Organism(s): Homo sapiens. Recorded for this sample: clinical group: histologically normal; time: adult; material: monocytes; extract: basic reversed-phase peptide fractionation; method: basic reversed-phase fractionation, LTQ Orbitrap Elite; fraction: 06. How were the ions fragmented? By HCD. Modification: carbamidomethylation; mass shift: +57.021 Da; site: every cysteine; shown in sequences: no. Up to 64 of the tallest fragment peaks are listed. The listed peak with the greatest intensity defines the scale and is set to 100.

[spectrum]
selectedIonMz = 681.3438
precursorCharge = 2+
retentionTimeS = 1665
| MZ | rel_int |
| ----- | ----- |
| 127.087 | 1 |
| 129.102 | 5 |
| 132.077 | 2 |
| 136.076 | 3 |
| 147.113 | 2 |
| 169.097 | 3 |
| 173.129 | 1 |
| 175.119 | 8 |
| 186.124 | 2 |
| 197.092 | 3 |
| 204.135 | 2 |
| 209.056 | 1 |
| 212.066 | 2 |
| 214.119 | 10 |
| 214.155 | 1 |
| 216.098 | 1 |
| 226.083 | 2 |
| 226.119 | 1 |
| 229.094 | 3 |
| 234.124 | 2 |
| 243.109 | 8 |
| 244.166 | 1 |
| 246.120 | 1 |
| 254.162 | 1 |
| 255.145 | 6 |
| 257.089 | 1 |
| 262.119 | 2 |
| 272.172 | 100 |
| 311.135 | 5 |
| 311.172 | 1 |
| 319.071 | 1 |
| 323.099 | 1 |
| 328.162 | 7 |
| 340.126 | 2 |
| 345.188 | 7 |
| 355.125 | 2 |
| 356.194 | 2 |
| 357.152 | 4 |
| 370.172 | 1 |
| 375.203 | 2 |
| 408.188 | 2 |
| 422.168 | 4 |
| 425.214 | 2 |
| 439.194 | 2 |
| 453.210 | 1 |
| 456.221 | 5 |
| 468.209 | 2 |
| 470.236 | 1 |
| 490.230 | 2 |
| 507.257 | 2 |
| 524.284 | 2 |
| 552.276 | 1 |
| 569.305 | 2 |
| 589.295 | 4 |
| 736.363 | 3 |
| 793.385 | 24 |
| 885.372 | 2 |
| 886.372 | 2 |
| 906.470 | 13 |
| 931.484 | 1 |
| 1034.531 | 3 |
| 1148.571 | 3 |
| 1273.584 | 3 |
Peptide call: VNNQIGFTTDPR
P(correct): 99%
Next best: none close
Chemical formula: C58H92N18O20; Calculated monoisotopic mass: 1360.6735 Da; Precursor error: -0.4 ppm; Explained intensity: 75%; Cleavages seen: 8 of 11; Order not fixed by the main ion series: V1-N2, T8-D10
Fragment annotation: 175.119 is y1, 186.124 is a2, 197.092 is b2-NH3, 214.119 is b2, 229.094 is internal NN, 243.109 is internal NQ, 254.162 is y2-H2O, 255.145 is y2-NH3, 272.172 is y2, 311.135 is b3-NH3, 328.162 is b3, 356.194 is internal NQI, 357.152 is internal NNQ, 370.172 is y3-NH3, 439.194 is b4-NH3, 456.221 is b4, 470.236 is y4-H2O, 552.276 is b5-NH3, 569.305 is b5, 589.295 is y5, 736.363 is y6, 793.385 is y7, 906.470 is y8, 1034.531 is y9, 1148.571 is y10